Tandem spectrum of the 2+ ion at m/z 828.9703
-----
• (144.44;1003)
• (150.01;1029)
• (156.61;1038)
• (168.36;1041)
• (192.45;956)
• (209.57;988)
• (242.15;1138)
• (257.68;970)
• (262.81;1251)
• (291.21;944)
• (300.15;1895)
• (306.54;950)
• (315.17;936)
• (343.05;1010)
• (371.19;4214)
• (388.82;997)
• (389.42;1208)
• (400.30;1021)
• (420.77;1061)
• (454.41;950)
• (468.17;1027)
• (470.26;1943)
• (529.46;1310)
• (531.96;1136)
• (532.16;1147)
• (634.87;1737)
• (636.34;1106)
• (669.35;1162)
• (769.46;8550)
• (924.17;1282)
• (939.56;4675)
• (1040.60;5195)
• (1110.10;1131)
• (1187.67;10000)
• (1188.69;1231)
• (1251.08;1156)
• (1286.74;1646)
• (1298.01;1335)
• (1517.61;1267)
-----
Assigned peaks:
y8	939.56
y9	1040.60
y10	1187.67
y11	1286.74
b3	242.15
b4	371.19
b5	470.26
y11-H2O²⁺	634.87
int. VAE	300.15
Peptide matches:
- AVAEVFTGIPGK[+100.0160]LVR	40%
Precursor neutral mass: 1655.926 Da

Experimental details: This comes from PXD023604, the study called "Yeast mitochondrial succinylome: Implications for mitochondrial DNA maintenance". Sample source (organism): Saccharomyces cerevisiae. Sample details: material: mitochondria (mitoplasts); genotype: wild type; extract: anti-succinyllysine enrichment. Enzyme used for proteolysis: trypsin. Run on LTQ Orbitrap Elite, fragmented with HCD.